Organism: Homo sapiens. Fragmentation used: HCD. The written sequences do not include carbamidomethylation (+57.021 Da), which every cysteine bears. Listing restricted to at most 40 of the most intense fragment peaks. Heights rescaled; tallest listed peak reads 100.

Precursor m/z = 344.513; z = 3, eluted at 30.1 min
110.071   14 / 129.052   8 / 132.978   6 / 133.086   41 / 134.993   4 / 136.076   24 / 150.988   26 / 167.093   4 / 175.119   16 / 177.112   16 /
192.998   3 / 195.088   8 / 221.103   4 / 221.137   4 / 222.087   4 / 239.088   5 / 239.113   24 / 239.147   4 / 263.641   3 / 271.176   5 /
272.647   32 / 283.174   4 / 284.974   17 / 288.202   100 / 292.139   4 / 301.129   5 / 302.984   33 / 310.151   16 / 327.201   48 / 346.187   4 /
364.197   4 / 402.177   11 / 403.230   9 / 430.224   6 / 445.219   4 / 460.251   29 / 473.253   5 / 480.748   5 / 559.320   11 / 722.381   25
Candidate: ATHYVGDLR (confidence 0.99)
Modified residues: none | Protein: FAD-dependent oxidoreductase domain-containing protein 2 (FOXRED2, Q8IWF2) | Taxon: Homo sapiens | Order not fixed by the main ion series: none
Annotated peaks: 110.071 = Imm-H; 136.076 = Imm-Y; 175.119 = y1; 221.103 = int. TH-H2O; 239.113 = int. TH; 271.176 = y2-NH3; 288.202 = y2; 292.139 = b3-H2O; 301.129 = int. HY; 310.151 = b3; 402.177 = int. THY; 403.230 = y3; 430.224 = y7 2+; 460.251 = y4; 480.748 = y8 2+; 559.320 = y5; 722.381 = y6